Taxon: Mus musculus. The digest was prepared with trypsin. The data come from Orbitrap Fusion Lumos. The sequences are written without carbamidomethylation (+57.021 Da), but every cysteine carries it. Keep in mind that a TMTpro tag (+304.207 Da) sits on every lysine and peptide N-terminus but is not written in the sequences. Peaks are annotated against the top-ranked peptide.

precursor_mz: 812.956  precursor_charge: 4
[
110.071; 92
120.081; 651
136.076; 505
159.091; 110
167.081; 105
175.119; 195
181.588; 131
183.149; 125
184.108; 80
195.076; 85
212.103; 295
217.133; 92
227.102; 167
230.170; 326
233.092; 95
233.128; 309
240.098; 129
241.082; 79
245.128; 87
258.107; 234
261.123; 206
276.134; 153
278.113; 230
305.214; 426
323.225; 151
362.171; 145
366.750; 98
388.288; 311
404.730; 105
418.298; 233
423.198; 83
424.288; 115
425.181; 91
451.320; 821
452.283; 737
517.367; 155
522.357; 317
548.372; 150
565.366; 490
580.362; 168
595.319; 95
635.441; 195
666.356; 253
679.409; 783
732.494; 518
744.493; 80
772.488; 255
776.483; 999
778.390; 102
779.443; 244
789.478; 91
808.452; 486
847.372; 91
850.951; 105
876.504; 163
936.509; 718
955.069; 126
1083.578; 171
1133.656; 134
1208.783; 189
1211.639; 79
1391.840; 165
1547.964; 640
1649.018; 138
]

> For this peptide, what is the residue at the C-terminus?
K (lysine).

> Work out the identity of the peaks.
y1 +K 451.320 | y2 +E 580.362 | y4 +PV 776.483 | y5 +K 1208.783 | y8 +PEL 1547.964 | y9 +T 1649.018 | y11++ +PY 955.069 | b1 +F 452.283 | b2 +L 565.366 | b3 +N 679.409 | b4 +E 808.452 | b5 +Q 936.509 | b6 +F 1083.578 | b7 +Q 1211.639 | a1 424.288 | int EP 227.102 | int PY-CO 233.128 | int EQ-H2O 240.098 | int EQ 258.107 | int PY 261.123 | int QF 276.134 | int PYT 362.171 | int PELK 772.488 | imm. F 120.081 | imm. Y 136.076 | intact tag 305.214

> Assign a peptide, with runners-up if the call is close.
FLNEQFQEPYTPELKPVEK (confidence 0.99)

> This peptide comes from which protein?
Activating signal cointegrator 1 complex subunit 3 (Ascc3, E9PZJ8), residues 199 to 217.

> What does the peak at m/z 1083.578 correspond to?
m/z 1083.578 is b6: the first 6 residues (FLNEQF), charge 1+.

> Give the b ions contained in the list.
b1, b2, b3, b4, b5, b6 and b7.

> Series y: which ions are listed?
y1, y2, y4, y5, y8, y9 and y11.